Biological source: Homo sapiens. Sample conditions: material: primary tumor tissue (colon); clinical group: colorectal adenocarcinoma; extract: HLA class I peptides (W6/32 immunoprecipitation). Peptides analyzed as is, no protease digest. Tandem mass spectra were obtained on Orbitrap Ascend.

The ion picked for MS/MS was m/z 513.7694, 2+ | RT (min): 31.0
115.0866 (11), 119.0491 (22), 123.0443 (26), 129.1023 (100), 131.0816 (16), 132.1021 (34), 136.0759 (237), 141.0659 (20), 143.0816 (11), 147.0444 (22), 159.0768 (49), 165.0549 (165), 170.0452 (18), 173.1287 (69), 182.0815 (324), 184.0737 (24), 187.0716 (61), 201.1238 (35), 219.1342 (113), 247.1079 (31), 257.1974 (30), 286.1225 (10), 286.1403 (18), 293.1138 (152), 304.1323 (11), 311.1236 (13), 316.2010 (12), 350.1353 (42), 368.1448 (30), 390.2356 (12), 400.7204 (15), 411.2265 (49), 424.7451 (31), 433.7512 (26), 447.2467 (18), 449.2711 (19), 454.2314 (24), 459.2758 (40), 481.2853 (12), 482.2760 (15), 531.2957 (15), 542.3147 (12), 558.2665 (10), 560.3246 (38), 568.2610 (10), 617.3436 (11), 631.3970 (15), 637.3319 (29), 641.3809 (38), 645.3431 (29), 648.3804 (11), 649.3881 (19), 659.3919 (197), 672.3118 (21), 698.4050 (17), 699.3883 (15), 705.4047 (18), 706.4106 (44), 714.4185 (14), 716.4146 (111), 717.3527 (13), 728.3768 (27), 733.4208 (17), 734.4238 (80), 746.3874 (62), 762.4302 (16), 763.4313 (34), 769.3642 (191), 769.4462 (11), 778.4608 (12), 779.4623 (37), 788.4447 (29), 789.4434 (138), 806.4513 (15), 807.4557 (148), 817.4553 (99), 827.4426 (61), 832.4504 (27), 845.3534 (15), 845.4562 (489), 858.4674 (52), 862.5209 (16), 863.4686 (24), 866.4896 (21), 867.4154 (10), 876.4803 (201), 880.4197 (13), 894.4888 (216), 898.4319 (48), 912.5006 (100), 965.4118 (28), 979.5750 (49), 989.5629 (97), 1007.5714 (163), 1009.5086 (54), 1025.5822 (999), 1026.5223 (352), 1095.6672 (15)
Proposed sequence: KKAMTVGEY
Reliability: 99%
Modifications: none | Monoisotopic mass: 1025.5216 Da | Share of listed intensity explained: 30% | Observed mass: 1025.524 Da | Residues whose order the peaks leave open: A3-M4
Fragment matches: imm(Y) at 136.0759, y1 at 182.0815, b2 at 257.1974, int(AMT-18) at 286.1225, int(VGE) at 286.1403, y2-18 at 293.1138, int(AMT) at 304.1323, y2 at 311.1236, y3-18 at 350.1353, y3 at 368.1448, b4 at 459.2758, b5-18 at 542.3147, b5 at 560.3246, y5 at 568.2610, a6 at 631.3970, b6-18 at 641.3809, b6 at 659.3919, b7-18 at 698.4050, b7-17 at 699.3883, b7 at 716.4146, b8-18 at 827.4426, b8 at 845.4562, y8-18 at 880.4197, y8 at 898.4319
Probably mixed in: YKRVTGTSL (2+, m/z 512.79): y1 at 132.1021, y2 at 219.1342, b5 at 648.3804, b6 at 705.4047, y7 at 733.4208, b7 at 806.4513